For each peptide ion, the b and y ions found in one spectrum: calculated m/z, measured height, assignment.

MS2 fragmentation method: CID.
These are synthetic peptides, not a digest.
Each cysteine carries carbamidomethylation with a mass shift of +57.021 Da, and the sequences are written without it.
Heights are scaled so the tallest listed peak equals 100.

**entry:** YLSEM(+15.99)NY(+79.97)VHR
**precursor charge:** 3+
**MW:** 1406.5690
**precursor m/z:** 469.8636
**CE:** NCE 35
"Product m/z","RA","Annotation"
"654.276","1","y4"
"622.760","15","y9²⁺"
"566.218","100","y8²⁺"
"522.702","3","y7²⁺"
"458.181","12","y6²⁺"
"411.246","4","y3"
"384.663","1","y5²⁺"
"364.187","1","b3"
"312.178","2","y2"
"277.155","12","b2"
"175.119","2","y1"

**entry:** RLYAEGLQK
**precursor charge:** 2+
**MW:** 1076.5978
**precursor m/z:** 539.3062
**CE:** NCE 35
"Product m/z","RA","Annotation"
"931.500","88","b8"
"921.504","9","y8"
"808.420","7","y7"
"803.441","100","b7"
"690.357","55","b6"
"645.357","4","y6"
"633.336","64","b5"
"574.320","5","y5"
"504.293","13","b4"
"466.253","1","b8²⁺"
"445.277","47","y4"
"433.256","6","b3"
"402.224","5","b7²⁺"
"388.255","5","y3"
"345.682","4","b6²⁺"
"317.171","1","b5²⁺"
"275.171","9","y2"
"270.192","1","b2"

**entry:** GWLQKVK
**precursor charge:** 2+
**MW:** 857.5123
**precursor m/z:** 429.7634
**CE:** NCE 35
"Product m/z","RA","Annotation"
"712.414","30","b6"
"615.419","100","y5"
"613.346","5","b5"
"502.335","38","y4"
"485.251","12","b4"
"401.253","88","y6²⁺"
"374.276","13","y3"
"357.192","16","b3"
"356.711","12","b6²⁺"
"308.213","13","y5²⁺"
"246.181","7","y2"
"244.108","68","b2"
"147.113","8","y1"